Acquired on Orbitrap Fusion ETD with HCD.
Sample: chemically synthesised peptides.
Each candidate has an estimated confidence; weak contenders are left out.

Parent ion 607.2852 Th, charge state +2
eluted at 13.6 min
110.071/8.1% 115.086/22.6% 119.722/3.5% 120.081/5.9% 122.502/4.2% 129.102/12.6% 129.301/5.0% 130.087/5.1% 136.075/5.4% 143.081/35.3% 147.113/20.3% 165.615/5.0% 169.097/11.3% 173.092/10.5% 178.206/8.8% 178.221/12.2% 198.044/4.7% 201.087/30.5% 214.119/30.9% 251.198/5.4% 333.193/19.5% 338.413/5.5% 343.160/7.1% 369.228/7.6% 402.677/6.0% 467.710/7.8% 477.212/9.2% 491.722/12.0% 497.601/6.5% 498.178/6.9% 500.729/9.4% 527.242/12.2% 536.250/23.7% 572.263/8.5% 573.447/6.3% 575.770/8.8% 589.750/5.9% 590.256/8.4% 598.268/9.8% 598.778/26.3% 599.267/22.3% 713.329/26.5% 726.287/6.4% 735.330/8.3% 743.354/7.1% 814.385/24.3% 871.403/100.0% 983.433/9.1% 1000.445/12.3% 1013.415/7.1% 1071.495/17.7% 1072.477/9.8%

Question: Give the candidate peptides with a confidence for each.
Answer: AAAEGTGGEHWK, secure

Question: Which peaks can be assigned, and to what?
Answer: [(110.071, "immonium H"), (115.086, "a2"), (129.102, "y1-H2O"), (130.087, "y1-NH3"), (143.081, "b2"), (147.113, "y1"), (173.092, "int AE-CO"), (201.087, "int AE"), (214.119, "b3"), (333.193, "y2"), (343.160, "b4"), (491.722, "y9-H2O 2+"), (500.729, "y9 2+"), (527.242, "y10-H2O 2+"), (536.250, "y10 2+"), (598.268, "p-H2O 2+"), (598.778, "p-NH3 2+"), (713.329, "y6"), (814.385, "y7"), (871.403, "y8"), (983.433, "y9-NH3"), (1000.445, "y9"), (1071.495, "y10")]

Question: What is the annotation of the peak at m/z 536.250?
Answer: The peak at m/z 536.250 comes from y10 2+, that is, the last 10 residues (AEGTGGEHWK), charge 2+.

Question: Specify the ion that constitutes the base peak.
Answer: The peak at m/z 871.403 is the ion y8, which here means the last 8 residues (GTGGEHWK), charge 1+.

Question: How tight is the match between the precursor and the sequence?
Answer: The expected m/z is 607.2835, making the error +2.9 ppm.

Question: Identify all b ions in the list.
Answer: b2, b3 and b4.